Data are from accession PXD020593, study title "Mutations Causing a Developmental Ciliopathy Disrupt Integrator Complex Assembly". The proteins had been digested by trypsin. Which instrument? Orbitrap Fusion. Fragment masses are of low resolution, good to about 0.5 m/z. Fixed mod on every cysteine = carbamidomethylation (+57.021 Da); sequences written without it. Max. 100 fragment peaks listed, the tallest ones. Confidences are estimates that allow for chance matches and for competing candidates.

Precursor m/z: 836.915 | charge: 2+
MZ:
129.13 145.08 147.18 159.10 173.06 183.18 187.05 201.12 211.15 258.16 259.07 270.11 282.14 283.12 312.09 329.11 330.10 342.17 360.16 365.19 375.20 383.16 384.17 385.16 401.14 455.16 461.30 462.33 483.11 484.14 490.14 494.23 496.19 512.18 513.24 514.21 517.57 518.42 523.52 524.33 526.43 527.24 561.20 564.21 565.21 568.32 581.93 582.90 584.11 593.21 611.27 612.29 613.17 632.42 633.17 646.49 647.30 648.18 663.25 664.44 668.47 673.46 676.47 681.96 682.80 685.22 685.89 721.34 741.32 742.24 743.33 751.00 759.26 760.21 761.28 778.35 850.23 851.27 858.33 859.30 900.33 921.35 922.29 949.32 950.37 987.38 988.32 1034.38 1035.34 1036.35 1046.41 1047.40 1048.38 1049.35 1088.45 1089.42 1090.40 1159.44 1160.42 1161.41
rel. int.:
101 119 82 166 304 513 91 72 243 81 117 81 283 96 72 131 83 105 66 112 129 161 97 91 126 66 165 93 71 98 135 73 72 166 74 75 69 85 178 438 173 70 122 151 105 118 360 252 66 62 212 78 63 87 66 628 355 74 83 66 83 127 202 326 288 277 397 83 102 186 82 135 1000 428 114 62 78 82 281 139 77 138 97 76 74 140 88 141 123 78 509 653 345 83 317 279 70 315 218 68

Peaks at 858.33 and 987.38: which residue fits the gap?
The distance between the peaks is 129.05, which fits the residue mass of glutamate (E), 129.04.

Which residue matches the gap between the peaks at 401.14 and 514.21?
With a residue mass of 113.08, leucine or isoleucine (L/I) matches the gap of 113.07.

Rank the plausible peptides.
TAMPIATEVPTADNNK
Assignment confidence: 0.99

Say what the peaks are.
375.20 y3, 490.14 y4, 561.20 y5, 759.26 y7, 858.33 y8, 987.38 y9, 494.23 y9²⁺, 1088.45 y10, 1159.44 y11, 685.22 y13²⁺, 751.00 y14²⁺, 173.06 b2, 401.14 b4, 514.21 b5, 383.16 b4-H2O, 496.19 b5-H2O, 145.08 a2, 760.21 y7+i, 859.30 y8+i, 988.32 y9+i, 1160.42 y11+i

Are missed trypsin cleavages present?
None present.